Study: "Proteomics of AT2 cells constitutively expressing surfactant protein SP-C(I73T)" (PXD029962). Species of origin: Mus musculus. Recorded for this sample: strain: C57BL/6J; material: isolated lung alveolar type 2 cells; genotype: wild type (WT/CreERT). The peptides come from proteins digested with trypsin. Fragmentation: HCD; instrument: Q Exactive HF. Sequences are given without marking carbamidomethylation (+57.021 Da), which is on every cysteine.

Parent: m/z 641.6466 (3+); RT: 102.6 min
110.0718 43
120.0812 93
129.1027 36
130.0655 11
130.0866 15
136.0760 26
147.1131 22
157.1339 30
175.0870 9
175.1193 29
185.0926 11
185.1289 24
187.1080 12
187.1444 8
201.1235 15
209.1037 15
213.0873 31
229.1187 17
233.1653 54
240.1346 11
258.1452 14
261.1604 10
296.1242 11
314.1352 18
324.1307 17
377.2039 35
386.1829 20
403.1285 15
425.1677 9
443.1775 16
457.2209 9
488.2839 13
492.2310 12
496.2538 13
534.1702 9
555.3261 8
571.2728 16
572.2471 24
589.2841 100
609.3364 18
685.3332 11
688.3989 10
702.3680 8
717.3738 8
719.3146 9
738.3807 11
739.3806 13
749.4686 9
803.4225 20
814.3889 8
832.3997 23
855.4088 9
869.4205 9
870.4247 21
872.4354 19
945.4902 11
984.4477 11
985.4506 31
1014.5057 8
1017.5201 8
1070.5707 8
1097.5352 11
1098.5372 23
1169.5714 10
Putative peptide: EGSM[+15.9949]MLQIDVDTVNGGLK (prob. 0.85)
Modified residues: oxidation on M4 | Monoisotopic mass: 1921.9125 Da | Mass error: +2.8 ppm | Matched intensity: 12% | Backbone bonds with an ion: 5 of 17 | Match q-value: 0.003 | Source protein: Methanethiol oxidase (Selenbp1, P17563) | Precursor neutral mass: 1921.918 Da
Labelled peaks:
129.1027  y1-H2O
130.0866  y1-NH3
147.1131  y1
403.1285  b4-H2O
488.2839  y5
534.1702  b5-H2O
688.3989  y7
803.4225  y8
1017.5201  y10
Likely co-fragmented peptide: LALDMEISAYR, charge 2, m/z 641.33; its peaks: y1 175.1193, b2 185.1289, y4 496.2538, y5 609.3364, y6 738.3807, y7 869.4205, y8 984.4477, y9 1097.5352